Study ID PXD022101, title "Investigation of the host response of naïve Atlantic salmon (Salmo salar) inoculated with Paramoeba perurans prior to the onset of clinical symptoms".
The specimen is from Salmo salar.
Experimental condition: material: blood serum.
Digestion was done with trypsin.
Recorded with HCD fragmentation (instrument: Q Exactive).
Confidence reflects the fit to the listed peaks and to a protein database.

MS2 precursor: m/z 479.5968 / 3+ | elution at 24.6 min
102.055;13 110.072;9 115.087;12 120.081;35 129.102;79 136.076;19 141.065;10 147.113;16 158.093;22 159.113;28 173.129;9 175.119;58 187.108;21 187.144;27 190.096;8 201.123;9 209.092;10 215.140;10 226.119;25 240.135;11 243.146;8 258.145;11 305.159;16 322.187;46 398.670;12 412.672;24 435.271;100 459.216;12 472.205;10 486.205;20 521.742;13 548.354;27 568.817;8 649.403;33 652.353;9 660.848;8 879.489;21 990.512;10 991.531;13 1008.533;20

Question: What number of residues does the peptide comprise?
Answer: 12 amino acid residues.

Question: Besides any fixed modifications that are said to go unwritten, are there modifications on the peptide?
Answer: No, there is none to report.

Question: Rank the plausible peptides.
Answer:
1) VSNKETETIIFR 99%

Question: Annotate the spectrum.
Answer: 102.055 = imm(E), 120.081 = imm(F), 158.093 = y1-NH3, 159.113 = a2, 175.119 = y1, 187.108 = b2, 187.144 = internal TI-CO, 215.140 = internal TI, 240.135 = internal KE-H2O, 243.146 = internal NK, 258.145 = internal KE, 305.159 = y2-NH3, 322.187 = y2, 435.271 = y3, 459.216 = internal SNKE, 548.354 = y4, 568.817 = y9++, 649.403 = y5, 660.848 = y11-NH3++, 879.489 = y7, 1008.533 = y8

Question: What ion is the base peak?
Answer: It is y3 at m/z 435.271: the last 3 residues (IFR), charge 1+.

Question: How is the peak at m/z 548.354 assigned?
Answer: The ion y4 accounts for m/z 548.354: the last 4 residues (IIFR), charge 1+.

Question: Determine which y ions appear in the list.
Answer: y1, y2, y3, y4, y5, y7, y8 and y9.